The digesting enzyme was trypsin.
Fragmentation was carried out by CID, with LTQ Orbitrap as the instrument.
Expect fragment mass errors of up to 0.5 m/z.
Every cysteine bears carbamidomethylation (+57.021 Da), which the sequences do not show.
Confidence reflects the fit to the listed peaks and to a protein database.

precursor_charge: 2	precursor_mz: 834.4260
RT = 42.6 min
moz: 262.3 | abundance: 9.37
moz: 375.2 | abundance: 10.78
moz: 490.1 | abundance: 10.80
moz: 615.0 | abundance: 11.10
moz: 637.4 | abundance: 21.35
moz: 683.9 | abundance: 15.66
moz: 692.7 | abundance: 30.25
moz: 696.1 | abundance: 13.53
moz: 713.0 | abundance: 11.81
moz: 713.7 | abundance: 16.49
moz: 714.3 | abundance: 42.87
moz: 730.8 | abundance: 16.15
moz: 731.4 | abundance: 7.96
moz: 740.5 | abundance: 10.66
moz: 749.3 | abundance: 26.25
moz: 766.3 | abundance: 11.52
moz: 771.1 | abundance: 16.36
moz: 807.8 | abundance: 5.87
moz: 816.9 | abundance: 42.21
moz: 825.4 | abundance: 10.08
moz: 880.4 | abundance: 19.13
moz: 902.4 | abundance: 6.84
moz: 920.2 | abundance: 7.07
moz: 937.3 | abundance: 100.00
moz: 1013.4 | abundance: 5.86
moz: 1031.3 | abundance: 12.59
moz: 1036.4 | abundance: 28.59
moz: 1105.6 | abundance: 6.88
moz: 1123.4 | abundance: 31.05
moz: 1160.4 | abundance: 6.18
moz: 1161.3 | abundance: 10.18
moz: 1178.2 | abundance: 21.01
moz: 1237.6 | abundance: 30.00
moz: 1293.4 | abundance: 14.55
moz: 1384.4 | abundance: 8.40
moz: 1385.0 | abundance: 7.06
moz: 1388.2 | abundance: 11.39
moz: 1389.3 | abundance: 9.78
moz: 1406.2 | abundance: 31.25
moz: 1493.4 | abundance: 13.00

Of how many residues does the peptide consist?
15 amino acid residues.

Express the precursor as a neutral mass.
1666.837 Da, where the mass equals 2 times (m/z − 1.00728).

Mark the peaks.
m/z 262.3: y2
m/z 375.2: y3
m/z 490.1: y4
m/z 637.4: y5
m/z 766.3: y6
m/z 880.4: y7
m/z 937.3: y8
m/z 1036.4: y9
m/z 1123.4: y10
m/z 1237.6: y11
m/z 1384.4: y12
m/z 692.7: y12^2
m/z 731.4: b7
m/z 902.4: b9
m/z 1031.3: b10
m/z 1293.4: b12
m/z 1493.4: b14
m/z 920.2: y8-NH3
m/z 1105.6: y10-H2O
m/z 683.9: y12-H2O^2
m/z 714.3: b7-NH3
m/z 1013.4: b10-H2O
m/z 1160.4: b11-H2O
m/z 1161.3: b11-NH3
m/z 749.3: y13^2 or y6-NH3
m/z 825.4: p-H2O^2

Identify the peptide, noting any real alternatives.
1. GIIFNSVGNEFDLSR, 0.99